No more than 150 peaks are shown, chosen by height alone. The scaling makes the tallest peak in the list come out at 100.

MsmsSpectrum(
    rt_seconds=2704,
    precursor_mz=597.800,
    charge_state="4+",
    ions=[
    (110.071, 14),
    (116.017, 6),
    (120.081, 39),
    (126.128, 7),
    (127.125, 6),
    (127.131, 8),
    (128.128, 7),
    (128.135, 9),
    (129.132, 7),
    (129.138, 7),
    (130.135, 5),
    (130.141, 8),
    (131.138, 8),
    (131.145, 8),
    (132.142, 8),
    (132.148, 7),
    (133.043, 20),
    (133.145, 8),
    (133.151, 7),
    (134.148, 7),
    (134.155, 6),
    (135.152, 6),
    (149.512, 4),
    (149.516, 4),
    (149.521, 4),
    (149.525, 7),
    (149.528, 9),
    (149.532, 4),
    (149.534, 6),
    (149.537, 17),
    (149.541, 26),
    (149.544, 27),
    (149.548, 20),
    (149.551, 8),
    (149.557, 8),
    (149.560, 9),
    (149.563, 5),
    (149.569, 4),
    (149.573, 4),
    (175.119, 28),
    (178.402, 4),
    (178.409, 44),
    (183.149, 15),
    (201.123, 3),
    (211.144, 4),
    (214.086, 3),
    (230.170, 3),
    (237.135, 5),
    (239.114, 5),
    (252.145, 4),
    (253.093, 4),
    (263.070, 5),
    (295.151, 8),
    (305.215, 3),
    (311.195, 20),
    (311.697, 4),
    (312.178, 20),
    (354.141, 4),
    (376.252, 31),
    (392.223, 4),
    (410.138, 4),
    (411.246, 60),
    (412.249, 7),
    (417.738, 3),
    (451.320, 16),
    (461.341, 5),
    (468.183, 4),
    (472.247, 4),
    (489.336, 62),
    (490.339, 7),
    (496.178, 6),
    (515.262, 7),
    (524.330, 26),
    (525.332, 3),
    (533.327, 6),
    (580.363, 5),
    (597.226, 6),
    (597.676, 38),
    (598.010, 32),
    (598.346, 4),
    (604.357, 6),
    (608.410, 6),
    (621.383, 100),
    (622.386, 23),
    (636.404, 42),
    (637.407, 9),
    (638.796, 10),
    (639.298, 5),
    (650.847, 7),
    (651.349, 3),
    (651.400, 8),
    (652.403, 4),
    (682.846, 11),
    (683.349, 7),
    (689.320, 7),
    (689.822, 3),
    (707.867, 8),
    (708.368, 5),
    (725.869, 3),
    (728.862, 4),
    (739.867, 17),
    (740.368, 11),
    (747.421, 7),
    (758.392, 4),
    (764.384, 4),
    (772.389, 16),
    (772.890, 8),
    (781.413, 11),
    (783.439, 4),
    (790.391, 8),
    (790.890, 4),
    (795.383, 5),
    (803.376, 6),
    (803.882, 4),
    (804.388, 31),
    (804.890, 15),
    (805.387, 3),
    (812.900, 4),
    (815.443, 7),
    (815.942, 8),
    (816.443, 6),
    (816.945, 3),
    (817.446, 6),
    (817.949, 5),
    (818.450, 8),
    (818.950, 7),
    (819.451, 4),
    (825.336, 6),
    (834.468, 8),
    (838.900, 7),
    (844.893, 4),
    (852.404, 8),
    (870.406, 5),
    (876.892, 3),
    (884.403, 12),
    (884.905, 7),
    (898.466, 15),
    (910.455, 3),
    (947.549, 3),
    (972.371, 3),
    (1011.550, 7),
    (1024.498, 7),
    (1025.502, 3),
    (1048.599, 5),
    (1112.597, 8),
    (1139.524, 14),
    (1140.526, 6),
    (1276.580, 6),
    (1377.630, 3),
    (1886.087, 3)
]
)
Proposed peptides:
* [+304.2071]-ALFM[+15.9949]DITHDNEC[+57.0215]PIVHR [99%]
Matched intensity: 65%; Protein's organism: Homo sapiens
Peak identities: 110.07 imm H, 120.08 imm F, 126.13 tag reporter, 127.13 tag reporter, 127.13 tag reporter, 128.13 tag reporter, 128.14 tag reporter, 129.13 tag reporter, 129.14 tag reporter, 130.14 tag reporter, 130.14 tag reporter, 131.14 tag reporter, 131.15 tag reporter, 132.14 tag reporter, 132.15 tag reporter, 133.04 imm C(cam), 133.15 tag reporter, 133.15 tag reporter, 134.15 tag reporter, 134.16 tag reporter, 135.15 tag reporter, 175.12 y1, 183.15 int. PI-28, 211.14 int. PI, 237.14 int. VH, 239.11 int. TH, 253.09 int. HD, 263.07 int. M[+15.9949]D, 295.15 y2-17, 305.22 intact tag, 311.20 y5^2+, 311.70 y5^2+ 13C, 312.18 y2, 354.14 int. THD, 376.25 b1, 410.14 int. FM[+15.9949]D, 411.25 y3, 412.25 y3 13C, 461.34 a2, 468.18 int. THDN, 489.34 b2, 490.34 b2 13C, 496.18 int. HDNE, 524.33 y4, 525.33 y4 13C, 604.36 y5-17, 608.41 a3, 621.38 y5, 622.39 y5 13C, 636.40 b3, 637.41 b3 13C, 638.80 y10^2+, 639.30 y10^2+ 13C, 682.85 b9^2+, 683.35 b9^2+ 13C, 689.32 y11^2+, 689.82 y11^2+ 13C, 739.87 b10^2+, 740.37 b10^2+ 13C, 764.38 y6-17, 781.41 y6, 783.44 b4, 795.38 b11-18^2+, 803.38 y13^2+, 803.88 y13^2+ 13C, 804.39 b11^2+, 804.89 b11^2+ 13C, 805.39 b11^2+ 13C2, 834.47 b5-64, 844.89 y14-64^2+, 876.89 y14^2+, 884.40 b12^2+, 884.91 b12^2+ 13C, 898.47 b5, 910.46 y7, 947.55 b6-64, 1011.55 b6, 1024.50 y8, 1025.50 y8 13C, 1048.60 b7-64, 1112.60 b7, 1139.52 y9, 1140.53 y9 13C, 1276.58 y10, 1377.63 y11

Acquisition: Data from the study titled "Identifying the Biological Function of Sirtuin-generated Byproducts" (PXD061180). The material is from Homo sapiens. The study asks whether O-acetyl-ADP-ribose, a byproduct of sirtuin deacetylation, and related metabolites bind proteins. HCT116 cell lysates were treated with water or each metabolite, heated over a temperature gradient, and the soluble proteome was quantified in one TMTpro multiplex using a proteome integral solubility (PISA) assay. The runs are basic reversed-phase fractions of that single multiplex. The proteins had been digested by trypsin. Which instrument and fragmentation? Orbitrap Fusion Lumos and HCD.